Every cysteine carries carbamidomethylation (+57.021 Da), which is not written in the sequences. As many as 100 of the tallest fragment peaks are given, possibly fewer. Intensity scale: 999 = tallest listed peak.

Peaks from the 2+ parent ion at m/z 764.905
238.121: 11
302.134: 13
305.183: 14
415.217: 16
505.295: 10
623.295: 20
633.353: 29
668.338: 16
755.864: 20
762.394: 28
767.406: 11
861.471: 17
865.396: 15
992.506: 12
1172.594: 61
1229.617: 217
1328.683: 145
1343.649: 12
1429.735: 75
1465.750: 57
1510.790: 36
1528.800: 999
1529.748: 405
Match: VTVGT(-h2o)PMVEGATVSAK
ID confidence: highly likely
Modified residues: dehydration on T5
Molecular formula: C66H113N17O22S
Calculated monoisotopic mass: 1527.7967 Da
Protein match: Large ribosomal subunit protein bL21 (rplU, B2UNV2)
Protein's organism: Akkermansia muciniphila
Measured neutral mass: 1527.795 Da
Fragment assignments:
305.183 → y3 +SAK
505.295 → y5 +TV
633.353 → y7 +GA
762.394 → y8 +E
861.471 → y9 +V
992.506 → y10 +M
1172.594 → y12 +T(-h2o)P
1229.617 → y13 +G
1328.683 → y14 +V
1429.735 → y15 +T
668.338 → b7
767.406 → b8 +V
1528.800 → parent

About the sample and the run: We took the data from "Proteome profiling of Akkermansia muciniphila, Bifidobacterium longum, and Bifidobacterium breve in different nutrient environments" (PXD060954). This sample is of Akkermansia muciniphila ATCC BAA-835 origin. Sample conditions: strain: ATCC BAA-835; treatment: monoculture; medium: BHI base medium; material: cell pellet; time: 24 h. The proteins were cleaved with trypsin. Acquisition was done on timsTOF Pro.